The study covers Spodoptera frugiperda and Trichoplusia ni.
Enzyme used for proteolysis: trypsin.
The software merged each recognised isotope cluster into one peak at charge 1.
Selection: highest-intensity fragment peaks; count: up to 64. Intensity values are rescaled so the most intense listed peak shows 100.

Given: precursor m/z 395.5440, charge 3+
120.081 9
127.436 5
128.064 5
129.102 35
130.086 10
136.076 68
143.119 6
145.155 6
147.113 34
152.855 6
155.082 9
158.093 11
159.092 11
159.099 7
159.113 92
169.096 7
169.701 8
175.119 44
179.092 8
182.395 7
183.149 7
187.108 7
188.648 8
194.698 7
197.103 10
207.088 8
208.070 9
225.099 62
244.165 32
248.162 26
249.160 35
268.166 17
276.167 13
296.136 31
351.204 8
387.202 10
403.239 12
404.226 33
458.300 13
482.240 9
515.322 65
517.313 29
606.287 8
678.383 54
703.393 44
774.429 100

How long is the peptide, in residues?
Residues: 10.

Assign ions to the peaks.
175.12: y1 +R
276.17: y2 +T
404.23: y3 +Q
517.31: y4 +L
703.39: y5 +W
774.43: y6 +A
187.11: b2 +SV
482.24: b5 +SHA
158.09: y1-NH3
387.20: y3-NH3
169.10: b2-H2O
159.11: a2
296.14: internal SHA
159.09: imm(W)

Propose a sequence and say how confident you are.
SVSHAWLQTR [near certain]

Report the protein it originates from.
protein kinase C (LOC113504905, A0A7E5WSD2, Trichoplusia ni), residues 782 to 791.